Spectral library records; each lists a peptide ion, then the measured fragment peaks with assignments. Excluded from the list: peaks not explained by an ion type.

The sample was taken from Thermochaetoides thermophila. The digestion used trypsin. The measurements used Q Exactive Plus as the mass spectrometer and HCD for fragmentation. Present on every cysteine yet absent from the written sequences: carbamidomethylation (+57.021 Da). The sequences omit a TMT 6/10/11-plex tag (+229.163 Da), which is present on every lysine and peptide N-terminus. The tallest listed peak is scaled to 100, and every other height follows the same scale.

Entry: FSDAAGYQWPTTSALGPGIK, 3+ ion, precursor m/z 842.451
[136.075, 26] imm. Y
[155.081, 4] internal GP
[159.091, 51] imm. W
[171.112, 3] internal LG
[181.097, 6] internal PT-H2O
[199.107, 7] internal PT
[212.102, 2] internal GPG
[230.169, 11] intact tag
[264.133, 6] internal YQ-CO
[282.144, 9] internal PTT-H2O
[292.127, 4] internal YQ
[300.155, 3] internal PTT
[322.219, 9] y4++
[376.274, 37] y1
[377.237, 3] b1
[385.186, 3] internal WPT
[458.225, 3] internal PTTSA
[464.268, 3] b2
[489.357, 9] y2
[546.380, 13] y3
[579.295, 17] b3
[643.432, 77] y4
[650.333, 15] b4
[700.454, 100] y5
[721.370, 19] b5
[778.392, 52] b6
[813.538, 35] y6
[884.574, 11] y7
[913.460, 11] a7
[941.453, 37] b7
[971.607, 12] y8
[1041.517, 13] a8
[1051.507, 2] b8-H2O
[1069.512, 97] b8
[1072.653, 5] y9
[1173.705, 4] y10
[1227.595, 14] a9
[1238.566, 3] b9-NH3
[1252.740, 3] y11-H2O
[1255.591, 40] b9
[1270.753, 20] y11
Probability: 0.99

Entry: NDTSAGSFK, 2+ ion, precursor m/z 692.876
[230.169, 100] intact tag
[344.213, 23] b1
[376.274, 43] y1
[459.238, 81] b2
[523.343, 15] y2
[560.286, 13] b3
[647.319, 39] b4
[667.396, 29] y4
[683.873, 25] precursor-H2O++
[684.367, 39] precursor-NH3++
[718.355, 22] b5
[738.433, 16] y5
[775.374, 13] b6
[825.464, 25] y6
[862.407, 12] b7
[926.513, 63] y7
[1009.476, 14] b8
[1041.538, 15] y8
Probability: 0.99